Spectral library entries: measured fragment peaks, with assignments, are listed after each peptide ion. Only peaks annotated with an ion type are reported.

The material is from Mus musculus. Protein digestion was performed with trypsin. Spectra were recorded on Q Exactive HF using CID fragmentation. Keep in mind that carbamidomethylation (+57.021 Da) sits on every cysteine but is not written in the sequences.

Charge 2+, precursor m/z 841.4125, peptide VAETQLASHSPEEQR
511.245[1] [b5-H2O+]
529.260[2] [b5+]
641.310[2] [y11++]
642.352[2] [b6+]
658.314[5] [y5+]
691.833[2] [y12++]
745.344[7] [y6+]
791.876[1] [y14++]
832.407[2] [p-H2O++]
832.915[4] [p-H2O++ 13C]
882.411[2] [y7+]
919.469[1] [b9-H2O+]
937.486[1] [b9+]
969.442[3] [y8+]
1024.506[3] [b10+]
1040.471[3] [y9+]
1153.566[2] [y10+]
1681.814[100] [p+]
Reliability: 99%

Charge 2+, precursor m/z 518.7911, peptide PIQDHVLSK
454.231[15] [b4+]
480.221[31] [int(QDHV)]
494.234[13] [int(IQDH)]
509.788[13] [p-H2O++]
563.298[30] [a5+]
583.357[24] [y5+]
591.285[37] [b5+]
662.366[20] [a6+]
690.365[25] [b6+]
698.379[27] [y6+]
775.447[17] [a7+]
803.441[21] [b7+]
808.422[24] [y7-H2O+]
826.444[100] [y7+]
939.529[45] [y8+]
Reliability: 99%

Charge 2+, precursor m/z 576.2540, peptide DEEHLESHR
312.179[4] [y2+]
374.115[3] [b3+]
399.210[7] [y3+]
509.745[5] [y8-H2O++]
511.176[10] [b4+]
528.251[9] [y4+]
567.250[2] [p-H2O++]
567.751[3] [p-NH3++]
596.267[3] [a5+]
624.268[5] [b5+]
641.338[22] [y5+]
753.311[6] [b6+]
778.394[21] [y6+]
907.442[12] [y7+]
1151.511[100] [p+]
Reliability: 99%